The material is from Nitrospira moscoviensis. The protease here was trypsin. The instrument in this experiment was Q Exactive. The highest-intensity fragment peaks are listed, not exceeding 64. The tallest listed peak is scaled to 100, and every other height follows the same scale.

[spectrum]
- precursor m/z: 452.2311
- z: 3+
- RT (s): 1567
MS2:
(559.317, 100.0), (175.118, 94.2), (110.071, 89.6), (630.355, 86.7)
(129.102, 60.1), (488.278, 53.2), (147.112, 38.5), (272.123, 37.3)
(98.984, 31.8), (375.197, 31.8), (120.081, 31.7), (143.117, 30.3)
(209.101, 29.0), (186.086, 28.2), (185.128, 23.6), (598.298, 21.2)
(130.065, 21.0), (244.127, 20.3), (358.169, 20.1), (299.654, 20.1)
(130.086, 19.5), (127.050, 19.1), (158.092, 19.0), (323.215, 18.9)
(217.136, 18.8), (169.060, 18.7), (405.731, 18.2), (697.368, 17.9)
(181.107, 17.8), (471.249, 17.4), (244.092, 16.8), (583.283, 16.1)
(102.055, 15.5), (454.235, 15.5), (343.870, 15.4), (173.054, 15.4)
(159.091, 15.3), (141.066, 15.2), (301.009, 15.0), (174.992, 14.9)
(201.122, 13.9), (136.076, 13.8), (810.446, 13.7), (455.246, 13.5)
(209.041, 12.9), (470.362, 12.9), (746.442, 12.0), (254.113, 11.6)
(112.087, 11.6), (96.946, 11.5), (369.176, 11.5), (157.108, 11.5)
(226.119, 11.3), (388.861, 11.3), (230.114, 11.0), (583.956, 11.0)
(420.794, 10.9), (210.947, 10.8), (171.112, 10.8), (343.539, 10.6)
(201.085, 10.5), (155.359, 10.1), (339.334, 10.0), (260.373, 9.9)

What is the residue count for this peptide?
Peptide length = 12 residues.

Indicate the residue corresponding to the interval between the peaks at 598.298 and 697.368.
The observed gap, 99.070, agrees with the residue mass of valine (V), 99.068.

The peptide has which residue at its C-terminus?
R (arginine).

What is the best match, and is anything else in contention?
1) ANEVMLVHTQGR (confidence 0.99)

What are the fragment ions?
{"y1": 175.118, "y5": 598.298, "y5^2": 299.654, "y6": 697.368, "y7": 810.446, "y7^2": 405.731, "y8^2": 471.249, "b2": 186.086, "y1-H2O": 157.108, "b2-NH3": 169.060, "a2": 158.092, "immonium E": 102.055, "immonium H": 110.071, "immonium R-NH3": 112.087}

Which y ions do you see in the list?
y1, y5, y6, y7 and y8.